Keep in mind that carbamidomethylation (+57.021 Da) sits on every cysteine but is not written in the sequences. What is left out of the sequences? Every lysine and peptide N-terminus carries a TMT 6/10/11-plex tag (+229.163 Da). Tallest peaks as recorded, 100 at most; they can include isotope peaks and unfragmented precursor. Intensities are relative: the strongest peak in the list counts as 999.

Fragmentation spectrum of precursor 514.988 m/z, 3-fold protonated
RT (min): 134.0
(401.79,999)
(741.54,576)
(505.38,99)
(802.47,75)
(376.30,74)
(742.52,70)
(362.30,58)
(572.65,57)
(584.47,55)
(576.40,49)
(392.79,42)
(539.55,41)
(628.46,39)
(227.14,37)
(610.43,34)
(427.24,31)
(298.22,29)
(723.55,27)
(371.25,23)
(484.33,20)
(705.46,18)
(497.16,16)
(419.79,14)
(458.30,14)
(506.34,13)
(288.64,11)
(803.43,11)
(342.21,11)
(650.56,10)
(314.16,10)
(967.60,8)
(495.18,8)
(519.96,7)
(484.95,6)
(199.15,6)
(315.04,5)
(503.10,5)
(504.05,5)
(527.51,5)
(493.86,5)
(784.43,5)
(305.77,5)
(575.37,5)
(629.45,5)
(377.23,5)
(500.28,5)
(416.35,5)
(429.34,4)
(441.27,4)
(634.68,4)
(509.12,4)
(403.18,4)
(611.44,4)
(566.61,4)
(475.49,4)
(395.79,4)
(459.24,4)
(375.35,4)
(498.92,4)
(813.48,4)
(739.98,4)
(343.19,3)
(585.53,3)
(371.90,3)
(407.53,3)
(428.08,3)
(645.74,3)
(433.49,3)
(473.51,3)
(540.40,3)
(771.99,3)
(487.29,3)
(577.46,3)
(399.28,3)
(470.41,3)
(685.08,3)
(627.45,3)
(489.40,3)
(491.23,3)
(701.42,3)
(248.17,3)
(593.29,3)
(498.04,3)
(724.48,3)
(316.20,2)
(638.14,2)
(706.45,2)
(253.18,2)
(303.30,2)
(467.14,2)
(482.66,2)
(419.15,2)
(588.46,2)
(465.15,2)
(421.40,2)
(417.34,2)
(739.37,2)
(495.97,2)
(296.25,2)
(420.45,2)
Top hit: ALLTIPEAEK
Assignment confidence: firm
Modifications: only the fixed ones | Calculated monoisotopic mass: 1541.9434 Da | Taxon: Homo sapiens | Specificity: one end was not made by the enzyme
Annotation: 362.30 is b5-H2O++, 371.25 is b5++, 376.30 is y1, 377.23 is y1 13C, 392.79 is y5-H2O++, 401.79 is y5++, 484.33 is b7++, 505.38 is y2, 506.34 is y2 13C, 576.40 is y3, 577.46 is y3 13C, 584.47 is b9++, 610.43 is b4-H2O, 611.44 is b4-H2O 13C, 628.46 is b4, 629.45 is b4 13C, 723.55 is b5-H2O, 724.48 is b5-H2O 13C, 741.54 is b5, 742.52 is b5 13C, 802.47 is y5, 803.43 is y5 13C

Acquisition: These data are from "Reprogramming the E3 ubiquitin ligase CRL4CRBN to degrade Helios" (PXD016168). Sample: Homo sapiens. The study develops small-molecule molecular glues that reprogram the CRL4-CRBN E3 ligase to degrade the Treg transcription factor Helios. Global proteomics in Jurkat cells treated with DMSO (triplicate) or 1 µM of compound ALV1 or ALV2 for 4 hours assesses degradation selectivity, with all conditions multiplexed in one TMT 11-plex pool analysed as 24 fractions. Sample details: run type: fraction series; strain: Jurkat; material: cells; health: T-cell acute lymphoblastic leukemia cell line; time: 4 hours; tmt channels: vehicle (DMSO) x3, ALV1 1 µM, ALV2 1 µM; fraction: 7. The proteins had been digested by trypsin. Precursors were fragmented using CID; instrument: Orbitrap Fusion Lumos. Fragment m/z values are accurate only to about 0.5.